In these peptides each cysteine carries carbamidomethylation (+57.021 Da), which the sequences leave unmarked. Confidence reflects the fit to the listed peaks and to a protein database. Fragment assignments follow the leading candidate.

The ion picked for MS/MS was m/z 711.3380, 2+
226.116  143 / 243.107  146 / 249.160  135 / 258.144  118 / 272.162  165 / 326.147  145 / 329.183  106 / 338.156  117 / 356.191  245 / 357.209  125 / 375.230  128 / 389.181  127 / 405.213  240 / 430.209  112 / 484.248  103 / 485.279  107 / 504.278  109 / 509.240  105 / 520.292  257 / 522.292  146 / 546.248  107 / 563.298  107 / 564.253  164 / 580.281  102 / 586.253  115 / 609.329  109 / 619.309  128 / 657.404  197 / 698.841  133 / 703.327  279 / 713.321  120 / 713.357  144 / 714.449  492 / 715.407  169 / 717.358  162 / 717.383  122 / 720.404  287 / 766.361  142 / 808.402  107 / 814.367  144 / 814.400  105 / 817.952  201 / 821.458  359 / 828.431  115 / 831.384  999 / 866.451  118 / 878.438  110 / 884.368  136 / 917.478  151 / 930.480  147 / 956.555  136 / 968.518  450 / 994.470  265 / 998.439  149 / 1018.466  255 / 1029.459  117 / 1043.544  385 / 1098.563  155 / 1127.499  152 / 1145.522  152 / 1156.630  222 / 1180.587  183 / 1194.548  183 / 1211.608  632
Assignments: 375.230 y3 +SLR; 504.278 y4 +E; 619.309 y5 +D; 831.384 y7 +PD; 509.240 y8++ +W; 1145.522 y9 +Q; 405.213 b3 +YLQ; 814.367 y7-NH3; 1127.499 y9-H2O; 564.253 y9-H2O++; 249.160 a2
Candidate sequences: {"YLQWPDDESLR": 0.99}
Formula: C64H92N16O21
Theoretical neutral mass: 1420.6623 Da
Intensity explained: 20%
Backbone bonds with an ion: 6 of 10
Neutral mass: 1420.661 Da
Stretches of unproven order: Y1-L2, P5-D6, S9-R11

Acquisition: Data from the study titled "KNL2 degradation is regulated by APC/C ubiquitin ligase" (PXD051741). Species sampled: Arabidopsis thaliana. Conditions of this sample: extract: IgG bead affinity purification, in-gel tryptic digest. The protease here was trypsin. Instrument | maXis.